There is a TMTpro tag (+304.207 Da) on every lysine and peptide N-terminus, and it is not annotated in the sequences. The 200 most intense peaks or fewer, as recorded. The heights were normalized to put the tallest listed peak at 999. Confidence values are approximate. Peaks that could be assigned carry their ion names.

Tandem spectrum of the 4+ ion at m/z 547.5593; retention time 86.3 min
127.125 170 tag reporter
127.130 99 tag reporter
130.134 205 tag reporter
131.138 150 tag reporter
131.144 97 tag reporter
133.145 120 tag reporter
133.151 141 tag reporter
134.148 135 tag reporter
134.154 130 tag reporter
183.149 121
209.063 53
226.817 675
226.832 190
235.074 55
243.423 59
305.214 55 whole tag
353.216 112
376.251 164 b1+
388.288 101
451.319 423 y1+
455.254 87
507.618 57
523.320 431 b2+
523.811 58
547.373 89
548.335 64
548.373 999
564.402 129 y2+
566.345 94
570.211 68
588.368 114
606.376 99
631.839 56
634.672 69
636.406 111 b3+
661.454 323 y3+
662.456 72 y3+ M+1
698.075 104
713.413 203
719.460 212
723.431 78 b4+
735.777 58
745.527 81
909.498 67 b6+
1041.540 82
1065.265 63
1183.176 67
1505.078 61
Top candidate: AFISEGMMQNLPLK
Probability: 0.99
Modified residues: only the fixed ones
Formula: C86[13C]14H165N19[15N]4O26S2
Precursor error: -0.4 ppm
Matched intensity: 43%
Organism: Bdellovibrio bacteriovorus
Measured neutral mass: 2186.208 Da
Order not shown by the fragments: E5-G6, M7-L11

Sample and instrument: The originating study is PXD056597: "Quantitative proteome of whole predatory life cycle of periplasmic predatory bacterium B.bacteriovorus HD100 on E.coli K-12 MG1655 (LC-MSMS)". In terms of species, the sample is from Bdellovibrio bacteriovorus HD100. Conditions of this sample: strain: HD100 and K-12 MG1655; material: cell pellet; genotype: wild type; medium: Ca/HEPES buffer. Proteolytic enzyme: trypsin. Mass spectrometer: Orbitrap Fusion Lumos.